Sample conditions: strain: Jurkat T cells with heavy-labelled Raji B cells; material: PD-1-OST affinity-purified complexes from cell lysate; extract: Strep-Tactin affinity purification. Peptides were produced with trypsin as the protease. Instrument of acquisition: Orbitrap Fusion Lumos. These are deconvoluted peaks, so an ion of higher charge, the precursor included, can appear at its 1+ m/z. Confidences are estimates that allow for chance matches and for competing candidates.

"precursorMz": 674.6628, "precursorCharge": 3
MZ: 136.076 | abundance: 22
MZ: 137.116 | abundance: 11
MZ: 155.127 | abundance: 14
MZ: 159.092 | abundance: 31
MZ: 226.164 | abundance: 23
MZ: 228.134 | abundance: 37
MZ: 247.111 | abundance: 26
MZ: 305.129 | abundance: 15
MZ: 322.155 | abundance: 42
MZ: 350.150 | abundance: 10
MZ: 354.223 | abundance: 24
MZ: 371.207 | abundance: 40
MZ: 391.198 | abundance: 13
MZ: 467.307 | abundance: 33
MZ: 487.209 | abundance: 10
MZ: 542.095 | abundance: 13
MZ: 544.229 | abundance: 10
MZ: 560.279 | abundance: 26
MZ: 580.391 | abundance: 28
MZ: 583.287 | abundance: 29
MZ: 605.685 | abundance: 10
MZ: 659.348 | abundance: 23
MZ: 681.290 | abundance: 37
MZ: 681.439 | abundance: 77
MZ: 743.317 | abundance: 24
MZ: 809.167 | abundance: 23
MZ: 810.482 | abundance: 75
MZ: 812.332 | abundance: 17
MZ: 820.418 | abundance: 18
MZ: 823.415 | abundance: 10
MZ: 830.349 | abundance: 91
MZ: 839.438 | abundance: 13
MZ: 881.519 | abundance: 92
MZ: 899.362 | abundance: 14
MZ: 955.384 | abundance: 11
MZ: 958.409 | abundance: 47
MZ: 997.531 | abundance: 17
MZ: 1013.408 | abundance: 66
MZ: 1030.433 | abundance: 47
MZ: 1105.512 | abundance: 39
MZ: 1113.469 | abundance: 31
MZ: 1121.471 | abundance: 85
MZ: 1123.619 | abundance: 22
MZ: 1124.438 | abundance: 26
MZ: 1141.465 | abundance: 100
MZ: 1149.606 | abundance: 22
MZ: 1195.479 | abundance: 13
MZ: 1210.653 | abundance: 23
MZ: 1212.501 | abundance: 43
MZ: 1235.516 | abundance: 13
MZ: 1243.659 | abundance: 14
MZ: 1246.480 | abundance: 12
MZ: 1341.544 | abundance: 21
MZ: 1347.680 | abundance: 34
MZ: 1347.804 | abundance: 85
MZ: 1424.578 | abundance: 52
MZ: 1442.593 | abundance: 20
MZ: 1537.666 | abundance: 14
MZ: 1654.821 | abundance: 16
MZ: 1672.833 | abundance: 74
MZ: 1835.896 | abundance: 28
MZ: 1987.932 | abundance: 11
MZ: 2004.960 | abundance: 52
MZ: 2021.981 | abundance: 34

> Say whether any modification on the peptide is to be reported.
Yes, record a heavy SILAC label on K18.

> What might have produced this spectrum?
{"WYHGHMSGGQAETLLQAK[Label:13C(6)15N(2)]": "very high"}

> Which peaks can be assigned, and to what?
[(136.076, "Y immonium"), (137.116, "y1-H2O"), (155.127, "y1"), (159.092, "W immonium"), (226.164, "y2"), (322.155, "a2"), (350.150, "b2"), (354.223, "y3"), (467.307, "y4"), (487.209, "b3"), (544.229, "b4"), (580.391, "y5"), (681.290, "b5"), (681.439, "y6"), (810.482, "y7"), (812.332, "b6"), (881.519, "y8"), (899.362, "b7"), (1013.408, "b9"), (1113.469, "a10"), (1123.619, "y11"), (1124.438, "b10-NH3"), (1141.465, "b10"), (1195.479, "b11-NH3"), (1210.653, "y12"), (1212.501, "b11"), (1341.544, "b12"), (1424.578, "b13-H2O"), (1442.593, "b13"), (1537.666, "b14-H2O"), (1654.821, "y16-H2O"), (1672.833, "y16"), (1835.896, "y17"), (2021.981, "prec")]

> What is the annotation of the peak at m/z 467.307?
Ion y4 is the peak at m/z 467.307: the last 4 residues (LQAK), charge 1+.